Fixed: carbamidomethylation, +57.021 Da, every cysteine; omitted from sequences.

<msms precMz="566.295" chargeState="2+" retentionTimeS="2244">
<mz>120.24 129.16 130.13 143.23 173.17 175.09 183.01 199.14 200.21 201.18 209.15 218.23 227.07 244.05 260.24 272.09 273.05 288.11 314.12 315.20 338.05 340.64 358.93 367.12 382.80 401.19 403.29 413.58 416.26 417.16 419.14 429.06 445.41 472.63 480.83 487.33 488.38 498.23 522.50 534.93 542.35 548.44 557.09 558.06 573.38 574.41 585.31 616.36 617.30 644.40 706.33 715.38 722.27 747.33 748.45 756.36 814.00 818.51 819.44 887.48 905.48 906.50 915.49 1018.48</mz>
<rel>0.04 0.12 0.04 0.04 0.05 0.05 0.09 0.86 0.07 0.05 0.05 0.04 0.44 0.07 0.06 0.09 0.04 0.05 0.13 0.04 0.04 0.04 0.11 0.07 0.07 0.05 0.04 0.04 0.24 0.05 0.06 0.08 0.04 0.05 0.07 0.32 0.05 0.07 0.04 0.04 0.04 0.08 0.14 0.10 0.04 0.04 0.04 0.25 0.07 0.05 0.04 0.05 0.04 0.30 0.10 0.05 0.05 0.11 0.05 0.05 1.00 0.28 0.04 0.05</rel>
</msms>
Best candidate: ILSAMEAGPSR, very high
Mods: none; Theoretical neutral mass: 1130.5754 Da; Share of listed intensity explained: 66%; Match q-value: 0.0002; From protein: aminomethyltransferase (gcvT, A0A2N9AXB7); Position in protein: 295-305; Taxon: Methylorubrum extorquens; Order taken from the database: G8-S10
Identified fragments: 175.09 -> y1, 199.14 -> a2, 209.15 -> b2-H2O, 227.07 -> b2, 314.12 -> b3, 416.26 -> y4, 417.16 -> y4 isotope, 487.33 -> y5, 498.23 -> b5-H2O, 557.09 -> precursor-H2O²⁺, 616.36 -> y6, 617.30 -> y6 isotope, 747.33 -> y7, 748.45 -> y7 isotope, 818.51 -> y8, 819.44 -> y8 isotope, 887.48 -> y9-H2O, 905.48 -> y9, 906.50 -> y9 isotope, 1018.48 -> y10

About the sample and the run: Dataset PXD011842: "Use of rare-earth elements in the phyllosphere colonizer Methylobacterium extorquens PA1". The sample was prepared from Methylorubrum extorquens PA1. Recorded for this sample: strain: PA1; material: bacterial cells; setting: in planta (Arabidopsis thaliana phyllosphere). Proteins were cut into peptides with trypsin. Precursors were fragmented using HCD; instrument: Orbitrap Fusion. Low-resolution MS/MS; allow 0.5 m/z on fragment masses.